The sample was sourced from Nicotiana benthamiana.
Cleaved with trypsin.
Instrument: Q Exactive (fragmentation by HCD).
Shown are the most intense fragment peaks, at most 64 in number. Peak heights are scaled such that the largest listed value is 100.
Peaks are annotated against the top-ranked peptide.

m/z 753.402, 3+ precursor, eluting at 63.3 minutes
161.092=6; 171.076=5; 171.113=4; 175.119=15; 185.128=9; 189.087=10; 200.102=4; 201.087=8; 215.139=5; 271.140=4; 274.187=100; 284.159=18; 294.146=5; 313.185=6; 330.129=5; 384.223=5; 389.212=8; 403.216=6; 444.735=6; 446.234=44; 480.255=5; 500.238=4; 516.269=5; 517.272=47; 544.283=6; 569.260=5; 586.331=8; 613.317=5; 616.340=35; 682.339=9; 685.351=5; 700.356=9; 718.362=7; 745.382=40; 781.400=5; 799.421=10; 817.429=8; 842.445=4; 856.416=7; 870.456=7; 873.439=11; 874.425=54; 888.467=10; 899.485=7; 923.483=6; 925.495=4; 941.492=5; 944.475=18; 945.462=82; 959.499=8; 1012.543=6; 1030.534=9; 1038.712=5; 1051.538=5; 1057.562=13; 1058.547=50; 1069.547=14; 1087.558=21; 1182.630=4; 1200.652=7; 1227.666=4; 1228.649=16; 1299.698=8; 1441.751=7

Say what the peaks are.
a2 = 161.09, b2-H2O = 171.08, internal VA = 171.11, y1 = 175.12, internal IA = 185.13, b2 = 189.09, internal AAG = 200.10, internal AQ[Deamidated] = 201.09, internal TL = 215.14, internal AAAG = 271.14, y2 = 274.19, b3-H2O = 284.16, internal VAAA = 313.19, internal AQ[Deamidated]E = 330.13, y3 = 389.21, b4 = 403.22, y4 = 446.23, b5-H2O = 500.24, y5 = 517.27, y6 = 616.34, b7-H2O = 700.36, b7 = 718.36, y7 = 745.38, b8-H2O = 799.42, b8 = 817.43, y8-H2O = 856.42, b9-H2O = 870.46, y8 = 874.43, b9 = 888.47, b10-H2O = 941.49, y9 = 945.46, b10 = 959.50, b11 = 1030.53, y10 = 1058.55, b12-H2O = 1069.55, b12 = 1087.56, b13-H2O = 1182.63, b13 = 1200.65, y12 = 1228.65, y13 = 1299.70, y15 = 1441.75

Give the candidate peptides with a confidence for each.
#1 STLTDSLVAAAGIIAQ[Deamidated]EVAGDVR | 99%

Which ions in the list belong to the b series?
b2, b4, b7, b8, b9, b10, b11, b12 and b13.

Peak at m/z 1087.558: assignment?
m/z 1087.558: b12, the first 12 residues (STLTDSLVAAAG), charge 1+.

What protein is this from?
Elongation factor 2 (LOC104247157, A0A1U7YHJ7, Nicotiana sylvestris), residues 33 to 55; it is shared, with other genes numbering 3.